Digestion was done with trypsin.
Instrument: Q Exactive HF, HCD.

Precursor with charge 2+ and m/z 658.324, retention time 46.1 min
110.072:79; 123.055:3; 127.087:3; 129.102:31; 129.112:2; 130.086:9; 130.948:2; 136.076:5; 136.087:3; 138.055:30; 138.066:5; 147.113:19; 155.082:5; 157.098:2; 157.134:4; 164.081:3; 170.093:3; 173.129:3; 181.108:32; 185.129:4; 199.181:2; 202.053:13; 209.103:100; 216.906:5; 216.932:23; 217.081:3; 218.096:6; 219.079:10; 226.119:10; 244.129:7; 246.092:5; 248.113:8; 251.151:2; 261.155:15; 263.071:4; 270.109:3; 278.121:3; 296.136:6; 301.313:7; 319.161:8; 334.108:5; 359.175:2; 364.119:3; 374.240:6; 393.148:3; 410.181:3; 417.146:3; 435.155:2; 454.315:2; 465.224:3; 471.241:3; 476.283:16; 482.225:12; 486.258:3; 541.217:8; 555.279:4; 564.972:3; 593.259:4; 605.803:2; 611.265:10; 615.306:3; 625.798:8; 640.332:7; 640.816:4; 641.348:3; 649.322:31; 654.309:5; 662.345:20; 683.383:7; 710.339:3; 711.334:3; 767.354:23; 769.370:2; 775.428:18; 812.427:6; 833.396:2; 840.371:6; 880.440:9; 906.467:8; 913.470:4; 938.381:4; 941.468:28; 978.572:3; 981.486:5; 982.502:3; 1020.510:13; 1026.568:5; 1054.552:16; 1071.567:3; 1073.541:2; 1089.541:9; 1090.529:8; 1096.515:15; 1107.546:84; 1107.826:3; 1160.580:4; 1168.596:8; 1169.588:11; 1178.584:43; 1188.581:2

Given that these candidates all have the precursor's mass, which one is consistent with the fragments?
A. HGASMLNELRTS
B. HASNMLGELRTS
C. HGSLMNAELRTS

(B)

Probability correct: 0.99
Peak identities: [(209.10, "b2"), (1107.55, "y10"), (110.07, "Imm-H"), (1178.58, "y11"), (181.11, "a2"), (649.32, "precursor-H2O++"), (662.35, "y6"), (775.43, "y7"), (476.28, "y4"), (1020.51, "y9"), (1089.54, "y10-H2O"), (906.47, "y8"), (1090.53, "y10-NH3"), (541.22, "b5"), (218.10, "NM-CO internal"), (840.37, "b8"), (296.14, "b3"), (654.31, "b6"), (246.09, "NM internal"), (1160.58, "y11-H2O"), (555.28, "b10++"), (410.18, "b4"), (711.33, "b7"), (278.12, "b3-H2O"), (393.15, "b4-NH3"), (129.11, "Imm-R"), (605.80, "b11++"), (359.18, "NML internal")]